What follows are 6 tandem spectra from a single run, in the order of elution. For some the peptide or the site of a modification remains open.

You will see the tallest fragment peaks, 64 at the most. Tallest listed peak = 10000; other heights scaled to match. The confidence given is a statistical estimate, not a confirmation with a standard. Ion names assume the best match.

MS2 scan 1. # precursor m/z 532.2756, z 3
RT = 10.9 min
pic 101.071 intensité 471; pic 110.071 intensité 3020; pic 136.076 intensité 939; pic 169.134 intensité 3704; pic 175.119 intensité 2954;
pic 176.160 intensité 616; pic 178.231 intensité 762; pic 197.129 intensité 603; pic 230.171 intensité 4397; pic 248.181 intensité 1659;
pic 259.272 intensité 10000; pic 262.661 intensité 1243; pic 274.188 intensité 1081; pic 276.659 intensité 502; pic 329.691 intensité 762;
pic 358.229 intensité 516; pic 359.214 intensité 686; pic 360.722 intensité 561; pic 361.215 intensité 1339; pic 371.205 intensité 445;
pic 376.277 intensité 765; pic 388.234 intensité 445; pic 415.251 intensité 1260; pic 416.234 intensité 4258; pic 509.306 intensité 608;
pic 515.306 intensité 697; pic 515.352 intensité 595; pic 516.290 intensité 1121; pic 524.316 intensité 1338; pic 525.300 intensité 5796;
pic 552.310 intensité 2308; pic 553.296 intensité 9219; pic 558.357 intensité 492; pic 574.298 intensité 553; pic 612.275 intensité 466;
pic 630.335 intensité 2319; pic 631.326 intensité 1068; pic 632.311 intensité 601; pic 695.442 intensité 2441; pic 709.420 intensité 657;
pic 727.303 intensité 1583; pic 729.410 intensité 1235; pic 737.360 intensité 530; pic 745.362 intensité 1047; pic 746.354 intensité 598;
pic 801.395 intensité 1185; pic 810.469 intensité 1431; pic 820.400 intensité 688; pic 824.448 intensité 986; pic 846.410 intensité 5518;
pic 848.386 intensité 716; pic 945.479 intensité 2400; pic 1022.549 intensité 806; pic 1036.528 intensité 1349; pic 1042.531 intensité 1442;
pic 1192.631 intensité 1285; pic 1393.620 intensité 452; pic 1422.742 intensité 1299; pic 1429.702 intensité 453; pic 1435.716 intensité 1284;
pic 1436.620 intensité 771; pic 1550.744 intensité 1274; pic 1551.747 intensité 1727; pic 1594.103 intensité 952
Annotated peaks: 101.071: Imm-Q, 110.071: Imm-H, 169.134: PV-28 internal, 175.119: y1, 197.129: PV internal, 230.171: whole tag, 274.188: y2, 359.214: b1, 371.205: y3-17, 388.234: y3, 416.234: b2, 516.290: y4, 525.300: a3, 553.296: b3, 630.335: y5, 745.362: y6, 846.410: y7, 945.479: y8, 1042.531: y9
Best hit: [TMT6plex]-Q[Deamidated]GHPVTDNQNVR
How sure: more likely than not, 65%
Lower-ranked matches: [TMT6plex]-QGHPVTDNQNVR at M+1 [less likely, 25%]
The extra dalton could be deamidation or an isotope peak.
Protein match: Catalase X (katX, P94377)

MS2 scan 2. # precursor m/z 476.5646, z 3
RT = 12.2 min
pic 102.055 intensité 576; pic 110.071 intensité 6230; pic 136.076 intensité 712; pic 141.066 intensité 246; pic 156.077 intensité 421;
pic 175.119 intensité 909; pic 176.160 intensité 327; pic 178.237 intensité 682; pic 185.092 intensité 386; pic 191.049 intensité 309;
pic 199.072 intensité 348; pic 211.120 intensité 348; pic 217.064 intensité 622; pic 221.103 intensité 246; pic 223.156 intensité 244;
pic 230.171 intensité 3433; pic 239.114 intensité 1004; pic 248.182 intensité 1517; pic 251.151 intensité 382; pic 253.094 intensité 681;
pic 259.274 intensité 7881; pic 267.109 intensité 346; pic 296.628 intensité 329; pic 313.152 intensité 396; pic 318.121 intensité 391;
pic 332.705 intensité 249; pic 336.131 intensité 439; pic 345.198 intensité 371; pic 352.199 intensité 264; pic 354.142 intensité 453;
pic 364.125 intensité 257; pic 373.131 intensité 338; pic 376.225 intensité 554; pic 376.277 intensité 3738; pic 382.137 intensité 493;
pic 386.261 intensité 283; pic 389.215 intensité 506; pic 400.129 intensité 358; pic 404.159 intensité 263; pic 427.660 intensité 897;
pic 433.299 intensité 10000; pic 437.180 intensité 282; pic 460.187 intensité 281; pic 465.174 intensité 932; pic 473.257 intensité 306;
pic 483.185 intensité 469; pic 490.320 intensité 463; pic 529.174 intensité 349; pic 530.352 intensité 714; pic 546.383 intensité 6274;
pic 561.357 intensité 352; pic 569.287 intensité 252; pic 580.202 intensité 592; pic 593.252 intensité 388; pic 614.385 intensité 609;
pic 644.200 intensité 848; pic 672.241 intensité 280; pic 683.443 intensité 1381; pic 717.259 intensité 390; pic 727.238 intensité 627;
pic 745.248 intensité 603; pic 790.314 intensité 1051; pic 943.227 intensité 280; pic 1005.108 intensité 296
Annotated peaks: 102.055: Imm-E, 110.071: Imm-H, 199.072: b2-64, 211.120: TH-28 internal, 221.103: TH-18 internal, 223.156: HL-28 internal, 230.171: whole tag, 239.114: TH internal, 251.151: HL internal, 253.094: DH internal, 267.109: HE internal, 336.131: b3-64, 352.199: THL internal, 354.142: DTH internal, 364.125: b6-18^2+, 373.131: b6^2+, 376.277: y1, 382.137: DHE internal, 389.215: y8^3+, 400.129: b3, 433.299: y2, 465.174: b4-64, 483.185: HEDT internal, 529.174: b4, 546.383: y3, 580.202: b5-64, 644.200: b5, 683.443: y4, 717.259: a6, 727.238: b6-18, 745.248: b6
Best hit: M[Oxidation]DHEDTHLGK[TMT6plex]
How sure: almost certain, 99%
Lower-ranked matches: none close
Molecular formula: C56[13C]4H95N16[15N]O21S; Calculated mass: 1426.6714 Da; Intensity explained: 65%; Protein match: Uncharacterized protein YqhY (yqhY, P54519)

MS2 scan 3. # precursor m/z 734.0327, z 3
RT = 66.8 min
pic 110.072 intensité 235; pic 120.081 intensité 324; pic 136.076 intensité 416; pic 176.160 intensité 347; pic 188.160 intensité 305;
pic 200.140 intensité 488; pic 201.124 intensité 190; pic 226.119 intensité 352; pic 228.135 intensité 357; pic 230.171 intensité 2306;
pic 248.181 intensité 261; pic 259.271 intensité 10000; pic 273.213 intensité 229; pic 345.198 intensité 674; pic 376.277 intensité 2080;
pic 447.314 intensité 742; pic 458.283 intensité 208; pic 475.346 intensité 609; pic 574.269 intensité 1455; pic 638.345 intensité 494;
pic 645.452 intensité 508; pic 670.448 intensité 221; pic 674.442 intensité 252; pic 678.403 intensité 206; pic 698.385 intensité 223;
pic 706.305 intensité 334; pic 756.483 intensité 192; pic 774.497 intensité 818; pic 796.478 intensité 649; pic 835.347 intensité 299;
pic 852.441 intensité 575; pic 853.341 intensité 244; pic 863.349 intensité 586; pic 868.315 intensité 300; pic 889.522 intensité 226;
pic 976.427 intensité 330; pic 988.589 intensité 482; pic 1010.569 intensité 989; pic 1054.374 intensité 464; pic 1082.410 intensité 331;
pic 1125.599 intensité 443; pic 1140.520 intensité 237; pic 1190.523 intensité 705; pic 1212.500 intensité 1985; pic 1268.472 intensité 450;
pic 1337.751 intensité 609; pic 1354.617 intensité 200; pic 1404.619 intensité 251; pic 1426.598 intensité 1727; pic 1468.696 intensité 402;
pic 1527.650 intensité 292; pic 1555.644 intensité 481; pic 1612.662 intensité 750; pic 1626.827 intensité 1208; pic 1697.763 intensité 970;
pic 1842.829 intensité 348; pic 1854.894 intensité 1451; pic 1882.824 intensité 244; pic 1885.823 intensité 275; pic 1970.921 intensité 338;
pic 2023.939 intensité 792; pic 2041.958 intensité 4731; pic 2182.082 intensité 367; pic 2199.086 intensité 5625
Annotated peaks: 230.171: whole tag, 345.198: b1, 376.277: y1, 475.346: y2, 574.269: b4, 645.452: y4, 756.483: y5-18, 774.497: y5, 835.347: a6, 863.349: b6, 889.522: y6, 976.427: b7, 988.589: y7, 1125.599: y8, 1212.500: b9, 1337.751: y10, 1426.598: b11, 1527.650: a12, 1555.644: b12, 1612.662: b13, 1626.827: y12
Best hit: [TMT6plex]-DGGDC[Carbamidomethyl]ELVDVDEGIVK[TMT6plex] with a sodium ion in place of a proton (+21.982 Da); the site is not settled
How sure: highly likely, 90%
Lower-ranked matches: none close
Protein match: Putative nitrogen fixation protein YutI (yutI, O32119)

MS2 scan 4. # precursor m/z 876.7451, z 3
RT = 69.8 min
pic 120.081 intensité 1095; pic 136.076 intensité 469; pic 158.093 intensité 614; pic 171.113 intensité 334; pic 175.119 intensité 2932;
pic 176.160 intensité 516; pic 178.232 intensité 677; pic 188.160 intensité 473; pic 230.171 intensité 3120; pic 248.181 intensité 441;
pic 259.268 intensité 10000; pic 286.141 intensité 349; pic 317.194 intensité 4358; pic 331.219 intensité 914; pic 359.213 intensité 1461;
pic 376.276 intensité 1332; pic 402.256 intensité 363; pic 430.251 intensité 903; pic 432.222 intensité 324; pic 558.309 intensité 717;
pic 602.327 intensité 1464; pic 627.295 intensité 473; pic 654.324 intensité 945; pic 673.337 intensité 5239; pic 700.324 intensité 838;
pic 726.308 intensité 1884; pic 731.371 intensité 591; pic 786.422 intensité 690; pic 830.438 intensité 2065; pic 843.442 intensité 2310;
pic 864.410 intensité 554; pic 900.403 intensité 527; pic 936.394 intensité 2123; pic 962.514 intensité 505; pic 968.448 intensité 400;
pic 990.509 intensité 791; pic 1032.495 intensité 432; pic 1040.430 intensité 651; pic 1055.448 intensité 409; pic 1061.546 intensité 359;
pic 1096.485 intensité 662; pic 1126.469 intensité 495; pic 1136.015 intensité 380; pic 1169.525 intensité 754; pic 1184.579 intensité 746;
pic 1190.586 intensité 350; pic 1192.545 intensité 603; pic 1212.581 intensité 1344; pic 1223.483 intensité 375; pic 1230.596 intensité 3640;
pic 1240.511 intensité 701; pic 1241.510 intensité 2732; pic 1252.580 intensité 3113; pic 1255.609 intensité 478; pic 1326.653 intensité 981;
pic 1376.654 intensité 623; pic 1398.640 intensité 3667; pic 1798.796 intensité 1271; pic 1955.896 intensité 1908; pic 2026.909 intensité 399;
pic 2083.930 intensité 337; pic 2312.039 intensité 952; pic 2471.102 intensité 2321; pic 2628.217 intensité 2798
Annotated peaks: 120.081: Imm-F, 158.093: y1-17, 171.113: LG internal, 175.119: y1, 230.171: whole tag, 286.141: DLG internal, 317.194: y3, 331.219: a1, 359.213: b1, 402.256: a2, 430.251: b2, 432.222: y4, 558.309: b3, 602.327: y6, 673.337: b4, 700.324: y14-17^2+, 731.371: y7, 786.422: b5, 830.438: y8, 843.442: b6, 962.514: a7, 990.509: b7, 1032.495: y10, 1061.546: b8, 1184.579: a9, 1212.581: b9, 1230.596: y12, 1398.640: b11, 1798.796: b15, 1955.896: y19, 2026.909: b17, 2083.930: b18, 2312.039: b20, 2628.217: prec
Best hit: [TMT6plex]-EAQDLGFAEADPTSDVEGLDAAR + a sodium ion in place of a proton (+21.982 Da) (site open)
How sure: highly likely, 90%
Lower-ranked matches: none close
Protein match: Homoserine dehydrogenase (hom, P19582)

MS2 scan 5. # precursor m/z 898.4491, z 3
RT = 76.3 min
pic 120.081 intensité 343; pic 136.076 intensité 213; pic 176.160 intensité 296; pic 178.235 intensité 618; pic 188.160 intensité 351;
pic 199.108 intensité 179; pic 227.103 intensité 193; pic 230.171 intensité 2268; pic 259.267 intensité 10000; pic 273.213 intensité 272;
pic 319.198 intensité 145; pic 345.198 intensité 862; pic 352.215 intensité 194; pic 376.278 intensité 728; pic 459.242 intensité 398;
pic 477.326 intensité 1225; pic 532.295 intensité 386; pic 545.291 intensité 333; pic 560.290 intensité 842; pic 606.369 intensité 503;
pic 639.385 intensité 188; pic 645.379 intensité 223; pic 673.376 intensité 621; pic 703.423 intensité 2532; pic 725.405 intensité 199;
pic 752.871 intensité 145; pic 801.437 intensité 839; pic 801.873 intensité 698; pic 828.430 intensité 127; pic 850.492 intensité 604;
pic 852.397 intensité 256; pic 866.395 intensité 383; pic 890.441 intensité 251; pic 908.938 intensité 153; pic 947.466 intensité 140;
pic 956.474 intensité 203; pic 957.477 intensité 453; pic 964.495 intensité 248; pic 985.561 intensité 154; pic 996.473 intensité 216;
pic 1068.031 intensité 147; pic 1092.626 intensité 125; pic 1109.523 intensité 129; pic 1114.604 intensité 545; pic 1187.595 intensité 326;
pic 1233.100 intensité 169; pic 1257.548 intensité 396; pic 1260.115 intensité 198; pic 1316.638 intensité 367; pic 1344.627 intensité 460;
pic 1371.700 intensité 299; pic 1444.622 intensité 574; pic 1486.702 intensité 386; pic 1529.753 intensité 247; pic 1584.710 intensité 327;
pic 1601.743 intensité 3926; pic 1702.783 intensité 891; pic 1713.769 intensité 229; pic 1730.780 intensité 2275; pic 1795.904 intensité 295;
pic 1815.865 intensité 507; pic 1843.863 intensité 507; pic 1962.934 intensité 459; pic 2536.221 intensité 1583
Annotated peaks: 120.081: Imm-F, 136.076: Imm-Y, 199.108: PE-28 internal, 227.103: PE internal, 230.171: whole tag, 345.198: b1, 352.215: y4^2+, 376.278: y1, 459.242: b2, 477.326: y2, 532.295: a3, 560.290: b3, 606.369: y3, 645.379: a4, 673.376: b4, 703.423: y4, 801.437: b5, 850.492: y5, 947.466: b6-17, 964.495: b6, 1092.626: y7, 1316.638: a9, 1344.627: b9, 1486.702: b11, 1584.710: b12-17, 1601.743: b12, 1702.783: a13, 1730.780: b13, 1815.865: a14, 1843.863: b14
Best hit: [TMT6plex]-DNTLQYQTEAADELFPETK[TMT6plex], carrying a sodium ion in place of a proton (+21.982 Da) at an undetermined site
How sure: highly likely, 90%
Lower-ranked matches: none close
Protein match: Uncharacterized membrane protein YndM (yndM, O31816)

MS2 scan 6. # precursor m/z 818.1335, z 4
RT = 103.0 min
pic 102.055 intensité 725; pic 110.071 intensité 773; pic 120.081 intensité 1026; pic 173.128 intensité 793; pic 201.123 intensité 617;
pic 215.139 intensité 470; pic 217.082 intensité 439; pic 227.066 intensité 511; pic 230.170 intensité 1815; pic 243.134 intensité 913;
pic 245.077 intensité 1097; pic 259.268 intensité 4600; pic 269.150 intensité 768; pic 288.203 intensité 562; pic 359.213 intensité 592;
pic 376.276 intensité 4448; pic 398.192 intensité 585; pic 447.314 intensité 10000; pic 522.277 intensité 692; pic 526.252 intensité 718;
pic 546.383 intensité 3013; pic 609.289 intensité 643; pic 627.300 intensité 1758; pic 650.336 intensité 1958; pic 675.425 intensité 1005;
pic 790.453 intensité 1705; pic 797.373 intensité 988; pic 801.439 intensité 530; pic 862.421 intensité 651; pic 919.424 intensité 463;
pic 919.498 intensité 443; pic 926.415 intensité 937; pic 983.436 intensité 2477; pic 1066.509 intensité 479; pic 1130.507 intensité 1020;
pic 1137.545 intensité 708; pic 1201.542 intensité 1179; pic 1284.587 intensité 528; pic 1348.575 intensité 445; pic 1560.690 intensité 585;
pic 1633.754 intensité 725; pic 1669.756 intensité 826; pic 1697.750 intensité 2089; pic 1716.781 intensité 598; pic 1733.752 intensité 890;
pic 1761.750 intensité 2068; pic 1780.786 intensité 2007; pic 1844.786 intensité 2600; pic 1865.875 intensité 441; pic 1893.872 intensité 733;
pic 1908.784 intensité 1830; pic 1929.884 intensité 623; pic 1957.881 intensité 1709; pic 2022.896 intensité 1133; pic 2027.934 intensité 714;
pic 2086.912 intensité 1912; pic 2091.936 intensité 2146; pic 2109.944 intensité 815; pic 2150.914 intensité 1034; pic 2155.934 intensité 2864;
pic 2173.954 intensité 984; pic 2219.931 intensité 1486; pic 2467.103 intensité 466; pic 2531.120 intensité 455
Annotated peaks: 102.055: Imm-E, 110.071: Imm-H, 120.081: Imm-F, 173.128: SI-28 internal, 201.123: SI internal, 215.139: IE-28 internal, 217.082: ES internal, 227.066: ED-18 internal, 230.170: whole tag, 243.134: IE internal, 245.077: ED internal, 359.213: b1, 376.276: y1, 447.314: y2, 522.277: b2, 546.383: y3, 650.336: b3, 675.425: y4, 790.453: y5, 797.373: b4, 862.421: b5-64, 919.498: y6, 926.415: b5, 983.436: b6, 1066.509: b7-64, 1130.507: b7, 1137.545: b8-64, 1201.542: b8, 1844.786: b13-64, 1908.784: b13, 1957.881: b14-64, 2086.912: b15-64, 2150.914: b15, 2173.954: b16-64, 2219.931: b16-18
Best hit: [TMT6plex]-EYQM[Oxidation]EGFAM[Dioxidation]FEHMIESIEDEVAK[TMT6plex]
How sure: about even, 45%
Lower-ranked matches: [TMT6plex]-EYQM[Oxidation]EGFAMFEHM[Dioxidation]IESIEDEVAK[TMT6plex] [about even, 40%]; something unlisted [less likely, 15%]
These differ only in where the modification sits.
Protein match: Protein translocase subunit SecA (secA, P28366)

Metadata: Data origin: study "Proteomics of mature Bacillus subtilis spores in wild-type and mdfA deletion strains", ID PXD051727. organism=Bacillus subtilis PY79. The study asks how metabolic differentiation during sporulation, which depends on the mdfA (yjbA) gene, affects the proteome of mature Bacillus subtilis spores. Wild-type and mdfA deletion spores were labelled with two TMT10plex tags (129C and 130N), combined, and split into eight high-pH reversed-phase fractions. Recorded for this sample: strain: PY79; material: mature spores; extract: high pH reversed-phase peptide fraction; fraction: 1. The protease here was trypsin. Instrument | Orbitrap Fusion.